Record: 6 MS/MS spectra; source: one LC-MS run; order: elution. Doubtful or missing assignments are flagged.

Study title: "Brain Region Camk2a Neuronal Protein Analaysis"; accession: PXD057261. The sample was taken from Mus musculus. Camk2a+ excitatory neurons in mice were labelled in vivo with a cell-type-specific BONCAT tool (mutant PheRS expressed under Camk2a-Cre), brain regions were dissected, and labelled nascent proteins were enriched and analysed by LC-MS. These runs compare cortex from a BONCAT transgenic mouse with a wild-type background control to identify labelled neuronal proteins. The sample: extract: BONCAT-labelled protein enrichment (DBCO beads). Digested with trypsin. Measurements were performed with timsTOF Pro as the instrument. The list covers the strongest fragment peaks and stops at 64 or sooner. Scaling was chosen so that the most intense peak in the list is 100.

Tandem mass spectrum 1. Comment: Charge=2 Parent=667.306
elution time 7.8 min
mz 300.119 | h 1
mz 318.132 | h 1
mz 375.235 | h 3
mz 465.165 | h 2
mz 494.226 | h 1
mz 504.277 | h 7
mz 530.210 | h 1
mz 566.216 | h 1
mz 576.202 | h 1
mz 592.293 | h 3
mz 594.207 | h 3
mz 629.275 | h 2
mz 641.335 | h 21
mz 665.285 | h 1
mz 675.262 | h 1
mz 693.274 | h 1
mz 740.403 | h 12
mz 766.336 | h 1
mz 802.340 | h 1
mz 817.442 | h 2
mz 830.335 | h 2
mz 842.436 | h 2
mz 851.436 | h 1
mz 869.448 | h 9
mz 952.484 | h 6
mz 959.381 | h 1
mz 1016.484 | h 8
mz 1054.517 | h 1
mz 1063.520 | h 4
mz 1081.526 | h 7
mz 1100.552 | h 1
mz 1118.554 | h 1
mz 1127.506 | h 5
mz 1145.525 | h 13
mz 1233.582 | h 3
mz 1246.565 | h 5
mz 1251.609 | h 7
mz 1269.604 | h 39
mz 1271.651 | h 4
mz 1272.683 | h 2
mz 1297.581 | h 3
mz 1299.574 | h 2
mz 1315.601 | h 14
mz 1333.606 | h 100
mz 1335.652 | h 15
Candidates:
1. STEM(+15.99)EVHELSR (99%)
Modifications: oxidation on M4
Chemical formula: C53H88N16O22S
Monoisotopic mass: 1332.5980 Da
Organism: Mus musculus
Order not shown by the fragments: L9-R11
Assignments: 300.119 [b3-H2O], 318.132 [b3], 375.235 [y3], 465.165 [b4], 504.277 [y4], 530.210 [b5-CH4SO], 566.216 [a5], 576.202 [b5-H2O], 594.207 [b5], 629.275 [b6-CH4SO], 641.335 [y5], 665.285 [a6], 675.262 [b6-H2O], 693.274 [b6], 740.403 [y6], 766.336 [b7-CH4SO], 802.340 [a7], 830.335 [b7], 851.436 [y7-H2O], 869.448 [y7], 952.484 [y8-CH4SO], 959.381 [b8], 1016.484 [y8], 1081.526 [y9-CH4SO], 1127.506 [y9-H2O], 1145.525 [y9], 1246.565 [y10], 1333.606 [parent]

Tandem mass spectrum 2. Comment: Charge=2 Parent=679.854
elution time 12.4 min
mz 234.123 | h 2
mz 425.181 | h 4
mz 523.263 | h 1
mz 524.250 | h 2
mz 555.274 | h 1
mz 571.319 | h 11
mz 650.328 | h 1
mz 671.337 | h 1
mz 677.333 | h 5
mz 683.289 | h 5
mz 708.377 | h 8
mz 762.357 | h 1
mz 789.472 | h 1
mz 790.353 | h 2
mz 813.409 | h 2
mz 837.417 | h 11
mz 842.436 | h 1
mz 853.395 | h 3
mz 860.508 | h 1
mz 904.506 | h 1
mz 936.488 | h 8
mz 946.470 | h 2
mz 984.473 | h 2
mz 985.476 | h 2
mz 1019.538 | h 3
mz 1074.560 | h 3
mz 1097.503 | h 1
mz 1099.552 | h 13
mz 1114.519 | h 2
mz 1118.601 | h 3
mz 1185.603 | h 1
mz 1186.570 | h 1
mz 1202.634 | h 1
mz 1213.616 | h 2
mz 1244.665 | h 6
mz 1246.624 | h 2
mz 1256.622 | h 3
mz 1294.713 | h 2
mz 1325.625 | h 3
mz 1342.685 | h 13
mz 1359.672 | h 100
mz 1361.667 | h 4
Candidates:
1. DNRIEQLDEVK (60%)
Assignments: 671.337 [parent-NH3 2+], 842.436 [y7-H2O], 984.473 [b8], 985.476 [b8 13C]
Probable second peptide in the scan: NFYVEHPEVAR (2+, m/z 680.83): 425.181 [b3], 524.250 [b4], 571.319 [y5], 708.377 [y6], 790.353 [b6], 837.417 [y7], 936.488 [y8], 1099.552 [y9], 1246.624 [y10]

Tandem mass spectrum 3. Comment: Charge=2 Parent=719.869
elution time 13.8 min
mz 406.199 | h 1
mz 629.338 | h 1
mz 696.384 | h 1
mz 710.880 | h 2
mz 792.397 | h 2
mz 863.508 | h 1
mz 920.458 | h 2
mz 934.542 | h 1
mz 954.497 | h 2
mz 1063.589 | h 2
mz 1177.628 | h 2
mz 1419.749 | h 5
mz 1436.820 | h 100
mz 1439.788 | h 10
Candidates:
1. EYLLQYNDPKR (90%)
Modifications: none
Chemical formula: C65H99N17O20
Monoisotopic mass: 1437.7252 Da
Organism: Mus musculus
Order not shown by the fragments: E1-L3, N7-R11
Assignments: 406.199 [b3], 629.338 [y5], 792.397 [y6], 920.458 [y7]
Probable second peptide in the scan: APRPTIINAENLK (2+, m/z 718.91): 863.508 [b8], 934.542 [b9], 1063.589 [b10], 1177.628 [b11]

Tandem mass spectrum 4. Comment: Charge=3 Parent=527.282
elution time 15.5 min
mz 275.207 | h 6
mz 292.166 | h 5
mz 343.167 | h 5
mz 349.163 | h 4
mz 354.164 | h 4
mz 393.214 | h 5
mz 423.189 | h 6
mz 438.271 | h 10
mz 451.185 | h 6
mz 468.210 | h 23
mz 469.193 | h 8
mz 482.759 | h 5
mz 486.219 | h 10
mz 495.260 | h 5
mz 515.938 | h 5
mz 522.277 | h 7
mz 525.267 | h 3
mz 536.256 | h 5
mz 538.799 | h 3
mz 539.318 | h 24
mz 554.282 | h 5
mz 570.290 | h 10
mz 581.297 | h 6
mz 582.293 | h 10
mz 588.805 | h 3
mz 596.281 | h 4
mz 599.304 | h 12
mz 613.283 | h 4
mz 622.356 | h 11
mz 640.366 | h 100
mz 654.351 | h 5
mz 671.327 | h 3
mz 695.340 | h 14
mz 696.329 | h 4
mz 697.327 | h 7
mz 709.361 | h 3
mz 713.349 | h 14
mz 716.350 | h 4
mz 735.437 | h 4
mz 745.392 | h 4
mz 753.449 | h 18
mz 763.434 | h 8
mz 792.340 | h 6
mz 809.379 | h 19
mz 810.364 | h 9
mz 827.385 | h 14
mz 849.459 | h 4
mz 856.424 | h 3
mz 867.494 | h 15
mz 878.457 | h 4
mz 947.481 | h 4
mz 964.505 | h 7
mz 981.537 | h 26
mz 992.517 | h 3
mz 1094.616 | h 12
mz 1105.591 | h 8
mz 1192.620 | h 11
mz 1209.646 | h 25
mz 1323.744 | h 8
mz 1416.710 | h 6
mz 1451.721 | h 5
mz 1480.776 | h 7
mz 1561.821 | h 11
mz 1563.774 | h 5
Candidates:
1. QELDINNITTYKK (99%)
Modifications: none
Chemical formula: C69H114N18O24
Monoisotopic mass: 1578.8253 Da
Organism: Mus musculus
Order not shown by the fragments: Q1-L3
Assignments: 275.207 [y2], 292.166 [int(YK)], 354.164 [b3-NH3], 393.214 [int(TYK)], 438.271 [y3], 468.210 [b4-H2O], 469.193 [b4-NH3], 482.759 [y8-NH3 2+], 486.219 [b4], 539.318 [y4], 581.297 [b5-H2O], 599.304 [b5], 622.356 [y5-H2O], 640.366 [y5], 695.340 [b6-H2O], 713.349 [b6], 735.437 [y6-H2O], 753.449 [y6], 809.379 [b7-H2O], 810.364 [b7-NH3], 827.385 [b7], 867.494 [y7], 964.505 [y8-NH3], 981.537 [y8], 1094.616 [y9], 1192.620 [y10-NH3], 1209.646 [y10], 1416.710 [b12-NH3]

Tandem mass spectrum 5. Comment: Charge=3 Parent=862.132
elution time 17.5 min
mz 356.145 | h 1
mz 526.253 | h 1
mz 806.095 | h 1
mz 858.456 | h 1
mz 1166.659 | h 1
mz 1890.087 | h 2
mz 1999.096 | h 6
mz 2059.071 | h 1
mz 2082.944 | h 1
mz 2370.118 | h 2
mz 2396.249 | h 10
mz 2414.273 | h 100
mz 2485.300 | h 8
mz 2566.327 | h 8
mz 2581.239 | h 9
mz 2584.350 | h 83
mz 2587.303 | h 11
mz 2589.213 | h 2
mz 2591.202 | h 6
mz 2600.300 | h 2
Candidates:
1. VAPEEHPMLLTEAPLNPKANREK (60%)
Assignments: 356.145 [int(PEE)], 526.253 [b5], 1166.659 [y10], 2059.071 [y18], 2396.249 [y21-H2O], 2414.273 [y21], 2485.300 [y22], 2584.350 [parent]

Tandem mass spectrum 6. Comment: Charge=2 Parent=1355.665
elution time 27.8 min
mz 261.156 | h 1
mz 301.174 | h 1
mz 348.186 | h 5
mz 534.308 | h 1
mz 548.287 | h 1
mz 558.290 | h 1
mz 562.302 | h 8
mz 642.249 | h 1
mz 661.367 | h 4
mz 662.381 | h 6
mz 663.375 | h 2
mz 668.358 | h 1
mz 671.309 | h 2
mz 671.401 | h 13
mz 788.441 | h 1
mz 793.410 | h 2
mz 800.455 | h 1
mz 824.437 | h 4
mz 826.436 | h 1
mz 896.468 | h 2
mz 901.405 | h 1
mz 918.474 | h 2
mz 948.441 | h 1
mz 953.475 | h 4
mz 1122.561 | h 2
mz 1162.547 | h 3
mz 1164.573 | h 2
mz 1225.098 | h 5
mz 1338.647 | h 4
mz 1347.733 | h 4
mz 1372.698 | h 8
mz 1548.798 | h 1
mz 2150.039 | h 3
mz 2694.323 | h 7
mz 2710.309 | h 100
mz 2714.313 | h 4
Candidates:
1. YVWLVYEQEQPLSC(+57.02)DEPILSNK (90%)
Modifications: carbamidomethylation on C14
Chemical formula: C123H184N28O39S
Monoisotopic mass: 2709.2996 Da
Organism: Mus musculus
Order not shown by the fragments: Y1-L4, Q8-Q10, P11-L12, S13-D15, P17-L19, N21-K22
Assignments: 261.156 [y2], 348.186 [y3], 534.308 [a4], 562.302 [b4], 661.367 [b5], 671.401 [y6], 800.455 [y7], 824.437 [b6], 953.475 [b7], 1122.561 [y19-H2O 2+], 1162.547 [y10], 1338.647 [b10], 1372.698 [y12], 1548.798 [b12], 2710.309 [parent]